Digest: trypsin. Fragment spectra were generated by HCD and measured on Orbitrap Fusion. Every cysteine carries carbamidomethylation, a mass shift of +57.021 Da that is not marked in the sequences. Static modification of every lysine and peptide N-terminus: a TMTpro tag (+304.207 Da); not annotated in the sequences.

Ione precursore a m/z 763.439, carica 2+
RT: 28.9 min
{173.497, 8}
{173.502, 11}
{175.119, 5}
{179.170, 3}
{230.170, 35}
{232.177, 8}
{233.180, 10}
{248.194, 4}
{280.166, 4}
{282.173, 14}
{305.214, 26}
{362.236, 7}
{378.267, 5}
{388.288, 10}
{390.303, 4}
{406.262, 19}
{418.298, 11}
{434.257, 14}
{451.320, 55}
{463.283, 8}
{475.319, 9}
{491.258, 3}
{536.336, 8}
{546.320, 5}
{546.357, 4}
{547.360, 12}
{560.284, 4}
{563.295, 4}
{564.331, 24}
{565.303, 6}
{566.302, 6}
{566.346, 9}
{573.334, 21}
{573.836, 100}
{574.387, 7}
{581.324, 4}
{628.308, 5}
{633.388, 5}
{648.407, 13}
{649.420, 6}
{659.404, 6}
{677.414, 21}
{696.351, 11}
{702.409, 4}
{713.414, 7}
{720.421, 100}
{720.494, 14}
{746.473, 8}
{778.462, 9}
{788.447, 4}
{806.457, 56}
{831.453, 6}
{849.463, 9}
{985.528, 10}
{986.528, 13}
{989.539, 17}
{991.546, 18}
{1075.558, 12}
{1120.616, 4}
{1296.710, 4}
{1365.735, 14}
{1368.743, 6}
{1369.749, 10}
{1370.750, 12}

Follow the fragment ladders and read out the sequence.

With m/z 763.439 and charge 2+, the precursor has a neutral mass of 1524.863 Da.

y fragments, read from the C-terminus, starting with one water and one proton (19.018):
y1 451.320: +432.302 = K(+304.21)
y2 566.346: +115.026 = D
y4 720.421: +154.075 = possibly G + P
y5 849.463: +129.042 = E
y? 1120.616: +271.153 = residues not identified by this step
Subtracting the last y ion from MH+: 405.25 = T with the terminal +304.21

Starting from a proton (1.007), the b series reads from the N-terminus:
b1 406.262: +405.255 = T with the terminal +304.21
b2 463.283: +57.021 = G
b3 564.331: +101.048 = T
b4 677.414: +113.083 = L/I
b5 806.457: +129.043 = E
b? 1075.558: +269.101 = residues not identified by this step
From: last b ion; to: whole peptide (MH+ - H2O); difference: 432.30 = K(+304.21)

That gives TGTLE(154.075 Da)DK; these steps do not settle the rest. Read L as L or I.

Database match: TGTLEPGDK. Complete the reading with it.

PG accounts for the 154.075 gap (calc. 154.074).
Whole peptide: calculated 1524.864 Da, measured 1524.863.

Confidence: secure
Annotation:
305.214  whole tag
378.267  a1
406.262  b1
451.320  y1
463.283  b2
536.336  a3
546.320  b3-H2O
564.331  b3
566.346  y2
649.420  a4
659.404  b4-H2O
677.414  b4
702.409  y4-H2O
720.421  y4
778.462  a5
788.447  b5-H2O
806.457  b5
831.453  y5-H2O
849.463  y5
1075.558  b8
1120.616  y8